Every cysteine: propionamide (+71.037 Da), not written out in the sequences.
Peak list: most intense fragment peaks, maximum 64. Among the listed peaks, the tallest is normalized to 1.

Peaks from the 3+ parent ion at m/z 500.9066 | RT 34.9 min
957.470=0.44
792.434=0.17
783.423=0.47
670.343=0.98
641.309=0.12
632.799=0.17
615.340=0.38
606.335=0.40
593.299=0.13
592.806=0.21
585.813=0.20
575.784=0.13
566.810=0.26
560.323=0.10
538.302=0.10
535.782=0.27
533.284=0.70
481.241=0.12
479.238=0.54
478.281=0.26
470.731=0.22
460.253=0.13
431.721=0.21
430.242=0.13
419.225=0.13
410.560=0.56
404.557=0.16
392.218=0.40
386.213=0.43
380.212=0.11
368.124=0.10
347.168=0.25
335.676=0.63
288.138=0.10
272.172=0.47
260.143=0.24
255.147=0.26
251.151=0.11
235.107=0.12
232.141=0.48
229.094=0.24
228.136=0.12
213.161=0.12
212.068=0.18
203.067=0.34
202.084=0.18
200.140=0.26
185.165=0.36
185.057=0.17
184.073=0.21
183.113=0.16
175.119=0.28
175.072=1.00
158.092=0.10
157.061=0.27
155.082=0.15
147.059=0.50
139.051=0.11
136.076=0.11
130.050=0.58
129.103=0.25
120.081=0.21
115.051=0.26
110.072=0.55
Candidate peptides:
  DSNNLCLHFNPR: 0.99
Precursor error: +2.7 ppm; Bond coverage: 10 of 11; Source protein: Galectin-1 (LGALS1, P09382); Position in protein: 38-49; Species: Homo sapiens; Order taken from the database: D1-S2
Annotation:
957.470=0.44 y7
792.434=0.17 ?
783.423=0.47 y6
670.343=0.98 y5
641.309=0.12 y10-NH3^2+
632.799=0.17 ?
615.340=0.38 ?
606.335=0.40 ?
593.299=0.13 ?
592.806=0.21 y9^2+
585.813=0.20 ?
575.784=0.13 ?
566.810=0.26 ?
560.323=0.10 ?
538.302=0.10 ?
535.782=0.27 y8^2+
533.284=0.70 y4
481.241=0.12 ?
479.238=0.54 y7^2+
478.281=0.26 ?
470.731=0.22 y7-NH3^2+
460.253=0.13 ?
431.721=0.21 ?
430.242=0.13 ?
419.225=0.13 ?
410.560=0.56 ?
404.557=0.16 ?
392.218=0.40 y6^2+
386.213=0.43 y3
380.212=0.11 ?
368.124=0.10 ?
347.168=0.25 ?
335.676=0.63 y5^2+
288.138=0.10 int LC
272.172=0.47 y2
260.143=0.24 int LC-CO
255.147=0.26 y2-NH3
251.151=0.11 int LH
235.107=0.12 ?
232.141=0.48 ?
229.094=0.24 int NN
228.136=0.12 int NL
213.161=0.12 ?
212.068=0.18 ?
203.067=0.34 b2
202.084=0.18 int SN
200.140=0.26 int NL-CO
185.165=0.36 ?
185.057=0.17 b2-H2O
184.073=0.21 int SN-H2O
183.113=0.16 ?
175.119=0.28 y1
175.072=1.00 a2
158.092=0.10 y1-NH3
157.061=0.27 ?
155.082=0.15 ?
147.059=0.50 ?
139.051=0.11 ?
136.076=0.11 ?
130.050=0.58 ?
129.103=0.25 ?
120.081=0.21 F immonium
115.051=0.26 ?
110.072=0.55 H immonium

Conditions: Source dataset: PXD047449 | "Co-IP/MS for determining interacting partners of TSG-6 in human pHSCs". The origin of the sample is Homo sapiens. The sample: material: primary hepatic stellate cells; treatment: vehicle (PBS); time: 1 h; extract: anti-His tag co-immunoprecipitation. Proteins were cut into peptides with trypsin. Instrument: Orbitrap Fusion, HCD.